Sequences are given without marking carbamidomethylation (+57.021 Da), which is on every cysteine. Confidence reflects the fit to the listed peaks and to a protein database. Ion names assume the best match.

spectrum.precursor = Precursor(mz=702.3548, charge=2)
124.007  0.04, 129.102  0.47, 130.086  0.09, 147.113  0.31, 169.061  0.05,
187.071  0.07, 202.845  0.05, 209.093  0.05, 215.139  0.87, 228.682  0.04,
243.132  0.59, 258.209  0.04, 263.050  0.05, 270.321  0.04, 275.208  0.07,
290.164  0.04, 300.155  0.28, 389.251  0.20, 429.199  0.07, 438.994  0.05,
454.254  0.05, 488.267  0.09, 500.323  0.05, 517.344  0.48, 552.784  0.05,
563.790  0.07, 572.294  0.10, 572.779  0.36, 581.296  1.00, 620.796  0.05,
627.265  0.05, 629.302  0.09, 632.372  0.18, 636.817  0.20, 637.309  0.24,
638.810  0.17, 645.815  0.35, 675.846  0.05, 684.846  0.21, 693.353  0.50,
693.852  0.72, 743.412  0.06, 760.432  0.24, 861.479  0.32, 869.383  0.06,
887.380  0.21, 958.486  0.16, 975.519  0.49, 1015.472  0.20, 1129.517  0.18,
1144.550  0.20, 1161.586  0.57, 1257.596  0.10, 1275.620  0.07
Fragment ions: y10++ = 581.296, a2 = 215.139, prec-NH3++ = 693.852, b2 = 243.132, y10 = 1161.586, prec-H2O++ = 693.353, y8 = 975.519, y4 = 517.344, y1-H2O = 129.102, y10-NH3++ = 572.779, y11++ = 645.815, y7 = 861.479, y1 = 147.113, b3 = 300.155, y11-NH3++ = 637.309, y6 = 760.432, b8 = 887.380, y3 = 389.251, y11-H2O++ = 636.817, b9 = 1015.472, y10-NH3 = 1144.550, y5 = 632.372, b10 = 1129.517, y8-NH3 = 958.486, b11 = 1257.596, y10-H2O++ = 572.294, y8++ = 488.267, b11++ = 629.302, y1-NH3 = 130.086, internal EG = 187.071, y2 = 275.208, b4 = 429.199, y6-NH3 = 743.412, b11-NH3++ = 620.796, y9++ = 552.784, b6-NH3 = 627.265, y4-NH3 = 500.323, internal EG-H2O = 169.061
Best match: LEGENTQDKNKK
Posterior probability: 99%
Monoisotopic mass: 1402.7052 Da
Share of listed intensity explained: 91%
Bond coverage: 11 of 11
Organism: Homo sapiens
Order not shown by the fragments: none

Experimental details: The sample was obtained from Homo sapiens. Experimental condition: material: cell line; strain: PEO4. The digest was prepared with trypsin. The experiment used HCD for fragmentation.